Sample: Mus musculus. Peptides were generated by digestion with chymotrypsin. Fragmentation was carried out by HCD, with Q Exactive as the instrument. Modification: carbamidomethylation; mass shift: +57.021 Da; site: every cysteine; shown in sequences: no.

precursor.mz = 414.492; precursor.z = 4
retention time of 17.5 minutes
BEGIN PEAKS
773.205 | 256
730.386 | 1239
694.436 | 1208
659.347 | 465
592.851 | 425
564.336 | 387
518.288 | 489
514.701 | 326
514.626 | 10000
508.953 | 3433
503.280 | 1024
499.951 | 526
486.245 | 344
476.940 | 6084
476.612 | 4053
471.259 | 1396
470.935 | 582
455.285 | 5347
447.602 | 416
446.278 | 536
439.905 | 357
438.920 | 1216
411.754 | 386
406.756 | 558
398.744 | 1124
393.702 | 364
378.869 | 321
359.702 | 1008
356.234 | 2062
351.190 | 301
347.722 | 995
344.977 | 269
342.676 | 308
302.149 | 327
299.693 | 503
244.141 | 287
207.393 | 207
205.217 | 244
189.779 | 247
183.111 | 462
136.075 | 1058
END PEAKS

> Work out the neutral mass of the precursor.
Result 1653.939 Da; calc: (m/z − 1.00728) × 4.

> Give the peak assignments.
356.23 -> y6 2+, 406.76 -> y7 2+, 455.29 -> y8 2+, 592.85 -> y10 2+, 447.60 -> y11 3+, 476.61 -> y12 3+, 514.63 -> y13 3+, 694.44 -> y6-NH3, 347.72 -> y6-NH3 2+, 446.28 -> y8-H2O 2+, 244.14 -> internal-SR

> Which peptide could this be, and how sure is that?
LNSRQFPTPGIRRL
Probability correct: 99%
Alternative assignments: none

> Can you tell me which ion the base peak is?
The identity of the m/z 514.626 peak is y13 3+: the last 13 residues (NSRQFPTPGIRRL), charge 3+.